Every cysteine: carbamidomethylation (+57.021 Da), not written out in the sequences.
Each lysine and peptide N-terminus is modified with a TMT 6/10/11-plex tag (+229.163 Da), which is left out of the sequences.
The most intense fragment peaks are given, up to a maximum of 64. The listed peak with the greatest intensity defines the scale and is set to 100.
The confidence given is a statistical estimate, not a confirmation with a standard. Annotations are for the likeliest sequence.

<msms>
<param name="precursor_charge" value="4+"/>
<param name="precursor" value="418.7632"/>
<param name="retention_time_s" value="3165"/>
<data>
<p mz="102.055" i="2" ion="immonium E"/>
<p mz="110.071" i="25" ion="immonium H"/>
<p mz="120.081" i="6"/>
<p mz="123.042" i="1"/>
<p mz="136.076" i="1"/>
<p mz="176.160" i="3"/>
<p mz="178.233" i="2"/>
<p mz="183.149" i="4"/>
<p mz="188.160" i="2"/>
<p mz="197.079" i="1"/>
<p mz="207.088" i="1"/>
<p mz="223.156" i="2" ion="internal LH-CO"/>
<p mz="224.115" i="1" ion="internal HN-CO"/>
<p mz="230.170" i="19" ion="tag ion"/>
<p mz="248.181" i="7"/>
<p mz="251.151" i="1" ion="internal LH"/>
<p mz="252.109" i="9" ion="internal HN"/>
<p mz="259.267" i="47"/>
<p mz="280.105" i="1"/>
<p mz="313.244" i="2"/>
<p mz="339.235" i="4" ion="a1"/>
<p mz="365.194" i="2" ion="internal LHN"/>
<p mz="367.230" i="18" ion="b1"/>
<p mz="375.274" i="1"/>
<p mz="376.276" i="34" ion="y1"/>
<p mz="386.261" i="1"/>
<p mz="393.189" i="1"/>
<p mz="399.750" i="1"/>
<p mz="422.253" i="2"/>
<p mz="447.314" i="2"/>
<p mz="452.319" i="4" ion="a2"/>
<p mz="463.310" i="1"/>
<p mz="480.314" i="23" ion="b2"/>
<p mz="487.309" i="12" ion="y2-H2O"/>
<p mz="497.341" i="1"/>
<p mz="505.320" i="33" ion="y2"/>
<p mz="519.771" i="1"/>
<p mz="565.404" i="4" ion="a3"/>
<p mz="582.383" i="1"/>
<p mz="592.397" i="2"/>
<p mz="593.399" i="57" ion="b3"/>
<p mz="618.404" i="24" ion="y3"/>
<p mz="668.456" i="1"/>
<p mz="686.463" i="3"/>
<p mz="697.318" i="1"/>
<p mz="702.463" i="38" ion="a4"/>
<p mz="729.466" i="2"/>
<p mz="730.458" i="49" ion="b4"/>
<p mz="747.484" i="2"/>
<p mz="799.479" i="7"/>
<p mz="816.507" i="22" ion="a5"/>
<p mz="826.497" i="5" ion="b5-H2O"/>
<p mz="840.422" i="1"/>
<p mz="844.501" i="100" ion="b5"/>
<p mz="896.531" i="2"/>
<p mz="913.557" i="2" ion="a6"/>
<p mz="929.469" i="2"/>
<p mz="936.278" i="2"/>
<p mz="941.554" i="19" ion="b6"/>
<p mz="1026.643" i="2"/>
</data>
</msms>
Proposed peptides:
- HILHNPLLEK (high)
Molecular formula: C72[13C]8H132N18[15N]2O18; Theoretical neutral mass: 1671.0238 Da; Intensity explained: 81%; Bond coverage: 9 of 9; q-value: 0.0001; From protein: Cystathionine beta-lyase PatB (patB, Q08432); Residues: 132-141; Order not fixed by the main ion series: none

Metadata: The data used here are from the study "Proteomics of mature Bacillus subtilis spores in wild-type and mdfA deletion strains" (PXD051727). Organism(s): Bacillus subtilis PY79. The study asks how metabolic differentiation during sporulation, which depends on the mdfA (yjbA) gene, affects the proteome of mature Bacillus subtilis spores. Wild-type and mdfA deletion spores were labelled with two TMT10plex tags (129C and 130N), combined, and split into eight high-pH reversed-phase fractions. The sample was digested using trypsin. Instrument: Orbitrap Fusion.